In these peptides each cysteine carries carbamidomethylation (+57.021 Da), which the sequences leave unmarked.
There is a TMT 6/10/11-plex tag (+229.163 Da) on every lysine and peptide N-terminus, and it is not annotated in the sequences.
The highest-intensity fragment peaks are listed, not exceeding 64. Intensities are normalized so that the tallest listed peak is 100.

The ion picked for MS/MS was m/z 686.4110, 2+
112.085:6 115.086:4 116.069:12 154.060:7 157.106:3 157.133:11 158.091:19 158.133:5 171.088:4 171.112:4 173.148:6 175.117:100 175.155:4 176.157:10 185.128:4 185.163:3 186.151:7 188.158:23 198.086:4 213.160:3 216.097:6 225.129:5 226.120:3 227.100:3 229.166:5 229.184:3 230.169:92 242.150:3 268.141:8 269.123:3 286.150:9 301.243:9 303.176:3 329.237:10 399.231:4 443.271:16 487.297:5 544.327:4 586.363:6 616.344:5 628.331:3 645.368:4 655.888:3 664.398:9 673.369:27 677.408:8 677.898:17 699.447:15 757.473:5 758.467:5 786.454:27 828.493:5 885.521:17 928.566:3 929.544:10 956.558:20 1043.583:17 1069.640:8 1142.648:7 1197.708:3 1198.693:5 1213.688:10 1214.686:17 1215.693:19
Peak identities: y1 (175.117), y2 (303.176), y4 (487.297), y5 (586.363), y6 (699.447), y7 (828.493), y8 (929.544), y9 (1043.583), b1 (329.237), b3 (544.327), b4 (673.369), b5 (786.454), b6 (885.521), b7 (956.558), b8 (1069.640), b9 (1197.708), y1-17 (158.091), y2-17 (286.150), y3-17 (399.231), a1 (301.243), a7 (928.566), parent-18^2 (677.408), parent-17^2 (677.898), internal-AI-28 (157.133), internal-VA (171.112), internal-AI (185.128), internal-IV-28 (185.163), internal-NT-18 (198.086), internal-IV (213.160), internal-NT (216.097), internal-IQ (242.150), imm R-17 (112.085), whole tag (230.169)
Possible peptides:
1. VNTEIVAIQR | confident
Elemental formula: C57[13C]4H107N16[15N]O18
Theoretical neutral mass: 1370.8085 Da
Intensity explained: 68%
Backbone bonds with an ion: 9 of 9
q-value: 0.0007
Order taken from the database: none

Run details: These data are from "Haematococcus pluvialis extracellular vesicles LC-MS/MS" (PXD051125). The study profiles the proteins of extracellular vesicles isolated from the culture medium of the microalga Haematococcus pluvialis at three growth stages (green vegetative motile, green nonmotile, red nonmotile cyst), grown under high light and sodium acetate stress. Two biological replicates per stage were TMT-labelled, pooled, and fractionated by HPLC before LC-MS/MS. Sample conditions: organism: Haematococcus pluvialis; material: extracellular vesicles from culture medium; treatment: high light (350 µmol/m2/s) and sodium acetate (45 mM) stress; extract: exosome protein extraction kit, tryptic peptides; method: TMT labelling, HPLC fractionation, LC-MS/MS. Peptides were produced with trypsin as the protease.